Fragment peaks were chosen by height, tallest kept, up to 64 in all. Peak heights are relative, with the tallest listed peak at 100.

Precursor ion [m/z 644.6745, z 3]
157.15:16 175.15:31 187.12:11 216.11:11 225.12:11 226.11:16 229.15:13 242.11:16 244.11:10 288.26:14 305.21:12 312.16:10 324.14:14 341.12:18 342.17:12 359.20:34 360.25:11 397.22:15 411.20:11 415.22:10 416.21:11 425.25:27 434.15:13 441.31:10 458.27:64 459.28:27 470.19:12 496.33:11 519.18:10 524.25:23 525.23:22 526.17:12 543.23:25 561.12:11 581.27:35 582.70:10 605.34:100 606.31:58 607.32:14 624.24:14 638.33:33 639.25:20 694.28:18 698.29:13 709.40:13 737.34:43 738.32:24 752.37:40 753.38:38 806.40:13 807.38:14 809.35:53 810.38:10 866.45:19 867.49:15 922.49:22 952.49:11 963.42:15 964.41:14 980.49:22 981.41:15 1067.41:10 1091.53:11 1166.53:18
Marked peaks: y1+ = 175.15 | y2+ = 288.26 | y3+ = 359.20 | y4+ = 458.27 | y5+ = 605.34 | y6+ = 752.37 | y7+ = 866.45 | y8+ = 980.49 | b4+ = 425.25 | b5+ = 524.25 | b6+ = 638.33 | b7+ = 737.34 | b9+ = 952.49 | y8-NH3+ = 963.42 | y9-NH3+ = 1091.53 | b8-H2O+ = 806.40 | a4+ = 397.22 | a7+ = 709.40 | y3+ M+1 = 360.25 | y4+ M+1 = 459.28 | b7+ M+1 = 738.32 | y8+ M+1 = 981.41
Candidates, best first: {"LSSHVNVSQNNFFVALR": "firm, 99%"}
Elemental formula: C86H134N26O25 | Precursor error: +0.2 ppm | Share of listed intensity explained: 46% | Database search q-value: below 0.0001 | From protein: DUF3153 domain-containing protein (Tery_1147, Q116R5)

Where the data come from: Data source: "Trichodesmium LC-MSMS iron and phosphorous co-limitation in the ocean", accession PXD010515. Sample: Trichodesmium erythraeum IMS101. Sample details: strain: IMS101. The protease used was trypsin. Analysis was carried out on Orbitrap Fusion. Expect fragment mass errors of up to 0.5 m/z.